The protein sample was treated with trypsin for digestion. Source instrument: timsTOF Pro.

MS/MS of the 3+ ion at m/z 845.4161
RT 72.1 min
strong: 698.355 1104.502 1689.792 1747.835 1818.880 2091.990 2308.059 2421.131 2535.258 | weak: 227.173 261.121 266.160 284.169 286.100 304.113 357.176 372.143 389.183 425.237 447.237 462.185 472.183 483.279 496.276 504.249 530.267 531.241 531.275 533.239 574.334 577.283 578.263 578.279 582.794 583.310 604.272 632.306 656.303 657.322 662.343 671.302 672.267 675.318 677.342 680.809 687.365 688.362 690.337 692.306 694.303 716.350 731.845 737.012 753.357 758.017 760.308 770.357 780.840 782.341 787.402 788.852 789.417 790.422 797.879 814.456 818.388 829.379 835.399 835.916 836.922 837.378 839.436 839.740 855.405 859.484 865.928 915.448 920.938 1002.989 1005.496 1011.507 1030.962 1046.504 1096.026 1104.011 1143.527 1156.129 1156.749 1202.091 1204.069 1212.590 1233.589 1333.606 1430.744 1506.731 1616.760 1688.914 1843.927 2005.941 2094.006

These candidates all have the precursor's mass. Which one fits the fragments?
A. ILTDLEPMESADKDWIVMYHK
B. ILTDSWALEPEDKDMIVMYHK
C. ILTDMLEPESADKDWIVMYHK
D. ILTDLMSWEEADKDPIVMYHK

Candidate B. Matches (b and y ions) = 11 for A, 18 for B, 12 for C and 12 for D.

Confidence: 0.99
Identified fragments: 284.169 y2; 447.237 y3; 578.279 y4; 677.342 y5; 790.422 y6; 582.794 y9^2; 753.357 y12^2; 1747.835 y14; 1818.880 y15; 1002.989 y16^2; 2091.990 y17; 1046.504 y17^2; 1104.011 y18^2; 2308.059 y19; 2421.131 y20; 227.173 b2; 716.350 b6; 787.402 b7; 266.160 y2-18; 1616.760 y13-18; 1202.091 y20-18^2; 425.237 b4-18; 698.355 b6-18; 1011.507 b9-18; 920.938 b16-17^2; 688.362 a6; 839.740 precursor-17^3; 304.113 int. TDS; 531.241 int. VMYH